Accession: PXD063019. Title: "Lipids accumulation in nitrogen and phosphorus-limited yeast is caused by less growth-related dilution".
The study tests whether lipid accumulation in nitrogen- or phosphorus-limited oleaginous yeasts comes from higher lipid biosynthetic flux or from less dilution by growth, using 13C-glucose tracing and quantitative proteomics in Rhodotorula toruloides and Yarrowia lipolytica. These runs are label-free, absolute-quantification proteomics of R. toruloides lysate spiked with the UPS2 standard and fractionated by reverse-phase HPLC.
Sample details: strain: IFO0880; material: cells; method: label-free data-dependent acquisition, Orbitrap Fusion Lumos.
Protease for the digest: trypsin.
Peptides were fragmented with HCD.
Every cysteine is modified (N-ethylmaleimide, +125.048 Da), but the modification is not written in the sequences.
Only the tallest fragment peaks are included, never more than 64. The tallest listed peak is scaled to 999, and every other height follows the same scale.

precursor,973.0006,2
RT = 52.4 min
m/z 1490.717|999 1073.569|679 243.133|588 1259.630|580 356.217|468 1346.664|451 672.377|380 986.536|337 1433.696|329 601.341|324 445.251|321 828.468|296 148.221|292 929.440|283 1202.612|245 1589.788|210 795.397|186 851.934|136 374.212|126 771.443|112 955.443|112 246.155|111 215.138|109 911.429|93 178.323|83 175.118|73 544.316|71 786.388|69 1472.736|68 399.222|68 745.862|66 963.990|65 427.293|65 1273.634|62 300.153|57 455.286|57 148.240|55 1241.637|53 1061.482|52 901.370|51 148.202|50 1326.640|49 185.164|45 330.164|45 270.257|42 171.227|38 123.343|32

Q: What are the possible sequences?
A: LEIVGSSGESGTGVAGVAQAR
Confidence: very high
Alternatives: nothing close

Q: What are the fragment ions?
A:
* 175.12 = y1
* 246.16 = y2
* 374.21 = y3
* 445.25 = y4
* 544.32 = y5
* 601.34 = y6
* 672.38 = y7
* 771.44 = y8
* 828.47 = y9
* 986.54 = y11
* 1073.57 = y12
* 1202.61 = y13
* 1259.63 = y14
* 1346.66 = y15
* 1433.70 = y16
* 1490.72 = y17
* 745.86 = y17^2
* 1589.79 = y18
* 795.40 = y18^2
* 851.93 = y19^2
* 243.13 = b2
* 356.22 = b3
* 455.29 = b4
* 1273.63 = b14
* 786.39 = y18-H2O^2
* 1326.64 = b15-H2O
* 215.14 = a2
* 427.29 = a4
* 963.99 = precursor-H2O^2
* 399.22 = int EIVG